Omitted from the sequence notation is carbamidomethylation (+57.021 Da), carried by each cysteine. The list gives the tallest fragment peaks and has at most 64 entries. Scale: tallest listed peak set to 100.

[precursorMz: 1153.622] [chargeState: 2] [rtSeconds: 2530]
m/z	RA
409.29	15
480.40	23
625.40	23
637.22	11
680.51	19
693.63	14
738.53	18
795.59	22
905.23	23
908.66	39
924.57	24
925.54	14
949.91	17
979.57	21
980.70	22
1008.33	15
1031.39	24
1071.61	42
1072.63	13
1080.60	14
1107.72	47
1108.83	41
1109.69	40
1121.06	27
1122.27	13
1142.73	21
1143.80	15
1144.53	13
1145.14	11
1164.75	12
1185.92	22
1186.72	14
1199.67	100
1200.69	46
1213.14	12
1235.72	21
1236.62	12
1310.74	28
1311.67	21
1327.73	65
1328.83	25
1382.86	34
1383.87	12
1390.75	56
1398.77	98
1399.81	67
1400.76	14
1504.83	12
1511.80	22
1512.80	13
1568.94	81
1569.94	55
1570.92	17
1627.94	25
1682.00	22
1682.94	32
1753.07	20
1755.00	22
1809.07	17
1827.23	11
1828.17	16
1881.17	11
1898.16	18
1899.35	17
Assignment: IGIAAQALGLAQGAFDETVAYVK
P(correct): 99%
Modifications: none; Elemental formula: C105H168N26O32; Calculated mass: 2305.2318 Da; Bonds covered: 13 of 22; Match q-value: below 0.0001
Fragment annotation:
y3: 409.29
y4: 480.40
b7: 625.40
y6: 680.51
b8: 738.53
b9: 795.59
b10: 908.66
y8: 924.57
y8 M+1: 925.54
b11: 979.57
y9: 1071.61
y9 M+1: 1072.63
b12: 1107.72
b12 M+1: 1108.83
y10: 1142.73
y10 M+1: 1143.80
precursor-18^2+: 1144.53
b13: 1164.75
y11: 1199.67
y11 M+1: 1200.69
b14: 1235.72
b14 M+1: 1236.62
y12-17: 1310.74
y12-17 M+1: 1311.67
y12: 1327.73
y12 M+1: 1328.83
b15: 1382.86
b15 M+1: 1383.87
y13: 1398.77
y13 M+1: 1399.81
y14: 1511.80
y14 M+1: 1512.80
y15: 1568.94
y15 M+1: 1569.94
y16: 1682.00
y17: 1753.07
b19-18: 1809.07
b20: 1898.16
b20 M+1: 1899.35

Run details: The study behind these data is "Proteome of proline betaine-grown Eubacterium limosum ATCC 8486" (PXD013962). Source species: Eubacterium limosum. Recorded for this sample: strain: ATCC 8486; material: cells; medium: defined medium with 50 mM proline betaine; treatment: growth substrate proline betaine. Proteins were subjected to digestion with trypsin. Acquired on Orbitrap Fusion. The fragment scans are low resolution (about ±0.5 m/z).